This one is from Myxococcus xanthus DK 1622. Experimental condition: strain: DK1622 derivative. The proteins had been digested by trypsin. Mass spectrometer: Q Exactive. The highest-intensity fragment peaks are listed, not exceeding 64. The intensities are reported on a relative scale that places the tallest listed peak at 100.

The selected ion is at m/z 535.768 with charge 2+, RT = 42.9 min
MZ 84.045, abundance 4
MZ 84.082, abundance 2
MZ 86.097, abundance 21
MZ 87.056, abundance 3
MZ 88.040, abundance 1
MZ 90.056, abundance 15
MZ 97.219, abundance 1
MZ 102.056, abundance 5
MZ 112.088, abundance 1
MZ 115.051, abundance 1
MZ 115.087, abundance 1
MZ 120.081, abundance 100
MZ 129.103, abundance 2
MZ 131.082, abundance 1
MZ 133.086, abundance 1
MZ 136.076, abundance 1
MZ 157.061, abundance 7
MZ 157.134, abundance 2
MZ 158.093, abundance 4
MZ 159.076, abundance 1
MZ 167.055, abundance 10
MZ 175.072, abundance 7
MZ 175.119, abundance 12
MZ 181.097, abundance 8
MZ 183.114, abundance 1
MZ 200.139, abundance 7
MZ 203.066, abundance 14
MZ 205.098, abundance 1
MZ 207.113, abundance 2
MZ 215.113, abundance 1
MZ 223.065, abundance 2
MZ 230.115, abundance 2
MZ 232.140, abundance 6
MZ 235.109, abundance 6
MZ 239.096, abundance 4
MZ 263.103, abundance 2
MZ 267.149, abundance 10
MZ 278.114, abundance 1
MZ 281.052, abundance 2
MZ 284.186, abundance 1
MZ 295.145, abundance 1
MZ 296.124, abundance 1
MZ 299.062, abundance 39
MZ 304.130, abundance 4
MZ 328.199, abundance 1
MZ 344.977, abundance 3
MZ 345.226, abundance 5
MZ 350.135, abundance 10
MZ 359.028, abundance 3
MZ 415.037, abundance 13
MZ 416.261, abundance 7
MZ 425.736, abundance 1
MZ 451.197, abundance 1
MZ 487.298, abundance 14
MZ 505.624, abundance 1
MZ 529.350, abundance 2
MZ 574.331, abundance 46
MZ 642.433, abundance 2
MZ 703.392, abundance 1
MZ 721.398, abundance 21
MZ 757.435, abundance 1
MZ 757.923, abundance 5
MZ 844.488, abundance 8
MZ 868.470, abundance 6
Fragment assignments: 86.097: imm(L/I) | 88.040: imm(D) | 112.088: imm(R-NH3) | 120.081: imm(F) | 131.082: int. SA-CO | 158.093: y1-NH3 | 159.076: int. SA | 175.072: a2 | 175.119: y1 | 203.066: b2 | 207.113: int. FS-CO | 215.113: y2-NH3 | 230.115: int. SAA | 232.140: y2 | 235.109: int. FS | 263.103: int. DF | 267.149: int. FF-CO | 295.145: int. FF | 328.199: y3-NH3 | 345.226: y3 | 350.135: b3 | 416.261: y4 | 425.736: y8-H2O++ | 487.298: y5 | 574.331: y6 | 703.392: y7-H2O | 721.398: y7 | 868.470: y8
Putative peptide: SDFFSAALGR [firm]
Explained intensity: 65%; Bonds covered: 8 of 9; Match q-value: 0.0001; Protein: TonB-dependent receptor (MXAN_7331, Q1CVX9); Residues: 373-382; Protein's organism: Myxococcus xanthus; Order taken from the database: S1-D2